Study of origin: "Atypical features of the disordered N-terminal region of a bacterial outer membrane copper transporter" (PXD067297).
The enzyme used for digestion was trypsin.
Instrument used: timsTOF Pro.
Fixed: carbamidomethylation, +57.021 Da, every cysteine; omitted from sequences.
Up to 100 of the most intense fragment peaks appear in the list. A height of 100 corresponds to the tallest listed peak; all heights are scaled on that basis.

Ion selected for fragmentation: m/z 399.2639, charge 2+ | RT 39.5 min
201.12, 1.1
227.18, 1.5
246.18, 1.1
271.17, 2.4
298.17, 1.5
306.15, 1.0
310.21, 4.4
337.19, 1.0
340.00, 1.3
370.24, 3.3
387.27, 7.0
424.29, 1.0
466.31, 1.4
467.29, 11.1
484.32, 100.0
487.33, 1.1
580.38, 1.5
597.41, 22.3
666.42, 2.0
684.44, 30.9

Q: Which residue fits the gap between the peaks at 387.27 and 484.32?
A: The gap is 97.05, which matches proline (P), residue mass 97.05.

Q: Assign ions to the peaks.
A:
* 387.27 = y3
* 484.32 = y4
* 597.41 = y5
* 201.12 = b2
* 271.17 = y2-NH3
* 370.24 = y3-NH3
* 466.31 = y4-H2O
* 467.29 = y4-NH3
* 580.38 = y5-NH3

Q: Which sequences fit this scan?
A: SLIPVLR (95%)

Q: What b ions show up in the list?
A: b2.

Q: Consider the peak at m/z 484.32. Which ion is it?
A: The signal at m/z 484.32 corresponds to y4, namely the last 4 residues (PVLR), charge 1+.

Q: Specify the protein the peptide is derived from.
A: 3-ketoacyl-CoA thiolase (CCNA_00266, A0A0H3C4V4), residues 194 to 200.